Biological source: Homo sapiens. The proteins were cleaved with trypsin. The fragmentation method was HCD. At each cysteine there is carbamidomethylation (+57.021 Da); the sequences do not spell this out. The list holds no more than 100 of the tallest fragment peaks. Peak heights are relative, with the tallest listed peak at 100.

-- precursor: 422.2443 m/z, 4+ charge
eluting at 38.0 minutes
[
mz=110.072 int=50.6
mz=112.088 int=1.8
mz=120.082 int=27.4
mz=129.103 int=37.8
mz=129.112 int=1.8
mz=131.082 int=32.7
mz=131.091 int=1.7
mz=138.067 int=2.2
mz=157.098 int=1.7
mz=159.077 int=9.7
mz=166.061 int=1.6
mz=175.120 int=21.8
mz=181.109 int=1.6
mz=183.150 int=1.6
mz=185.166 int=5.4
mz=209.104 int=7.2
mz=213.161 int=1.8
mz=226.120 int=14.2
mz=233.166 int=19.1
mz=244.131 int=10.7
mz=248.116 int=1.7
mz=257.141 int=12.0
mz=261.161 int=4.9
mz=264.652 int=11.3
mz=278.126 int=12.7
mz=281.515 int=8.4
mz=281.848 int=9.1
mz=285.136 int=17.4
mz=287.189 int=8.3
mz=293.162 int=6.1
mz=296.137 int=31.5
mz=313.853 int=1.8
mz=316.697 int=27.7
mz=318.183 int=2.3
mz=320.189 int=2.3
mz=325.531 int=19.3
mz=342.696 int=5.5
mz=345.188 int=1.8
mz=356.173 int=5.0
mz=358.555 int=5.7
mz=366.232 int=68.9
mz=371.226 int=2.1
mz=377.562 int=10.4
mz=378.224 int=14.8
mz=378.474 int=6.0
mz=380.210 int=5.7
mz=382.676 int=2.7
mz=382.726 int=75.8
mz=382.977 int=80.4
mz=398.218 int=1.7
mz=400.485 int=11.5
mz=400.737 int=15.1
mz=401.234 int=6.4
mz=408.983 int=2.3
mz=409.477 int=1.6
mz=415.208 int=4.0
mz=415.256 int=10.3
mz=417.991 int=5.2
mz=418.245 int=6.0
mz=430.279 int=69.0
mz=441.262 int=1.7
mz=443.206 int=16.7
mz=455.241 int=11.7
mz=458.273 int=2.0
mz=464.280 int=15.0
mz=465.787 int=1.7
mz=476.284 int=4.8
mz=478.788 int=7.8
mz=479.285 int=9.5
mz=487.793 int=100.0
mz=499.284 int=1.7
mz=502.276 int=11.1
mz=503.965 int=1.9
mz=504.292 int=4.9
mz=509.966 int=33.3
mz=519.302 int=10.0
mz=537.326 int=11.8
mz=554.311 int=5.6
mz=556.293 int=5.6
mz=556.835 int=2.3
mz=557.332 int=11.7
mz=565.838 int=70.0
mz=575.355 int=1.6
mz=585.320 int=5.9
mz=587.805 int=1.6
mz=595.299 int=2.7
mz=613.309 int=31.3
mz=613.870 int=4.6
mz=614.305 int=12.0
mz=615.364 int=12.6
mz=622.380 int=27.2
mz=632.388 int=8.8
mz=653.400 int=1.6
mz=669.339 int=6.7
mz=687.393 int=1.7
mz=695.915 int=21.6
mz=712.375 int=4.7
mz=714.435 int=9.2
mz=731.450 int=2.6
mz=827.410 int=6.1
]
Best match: SAHFLGVDKVITSRR (99%)
Error: +6.4 ppm | Explained intensity: 87% | Backbone bonds with an ion: 12 of 14
Annotation: 487.793: y(8)++, 382.977: y(13)++++ 13C, 382.726: y(13)++++, 565.838: y(10)++, 430.279: y(7)++, 366.232: y(6)++, 110.072: imm H, 129.103: internal GV-CO, 509.966: y(13)+++, 131.082: a(2)+, 296.137: b(3)+, 613.309: b(6)+, 316.697: y(5)++, 120.082: imm F, 622.380: y(11)++, 175.120: y(1)+, 695.915: y(12)++, 325.531: y(8)+++, 233.166: internal FL-CO, 285.136: internal HF, 443.206: b(4)+, 400.737: y(14)++++ 13C, 464.280: y(12)+++, 278.126: b(3)-H2O+, 615.364: y(5)-NH3+, 257.141: internal HF-CO, 537.326: y(9)++, 455.241: internal HFLG, 400.485: y(14)++++, 502.276: y(4)-NH3+, 244.131: internal DK, 377.562: y(10)+++, 415.256: y(11)+++, 519.302: y(4)+, 159.077: b(2)+, 479.285: y(8)-NH3++, 714.435: y(6)-NH3+, 632.388: y(5)+, 287.189: y(7)+++, 478.788: y(8)-H2O++, 209.104: internal AH, 827.410: b(8)+, 418.245: precursor-NH3++++ 13C, 585.320: a(6)+, 358.555: y(9)+++, 556.293: b(5)+, 185.166: internal VI-CO, 417.991: precursor-NH3++++, 356.173: internal AHF, 261.161: internal FL, 712.375: b(7)+, 613.870: y(11)-NH3++, 415.208: a(4)+, 595.299: b(6)-H2O+, 731.450: y(6)+, 318.183: internal FLG, 556.835: y(10)-H2O++, 458.273: internal ITSR, 213.161: internal VI, 112.088: imm R-NH3, 345.188: internal TSR, 398.218: internal HFL, 157.098: internal GV, 181.109: internal AH-CO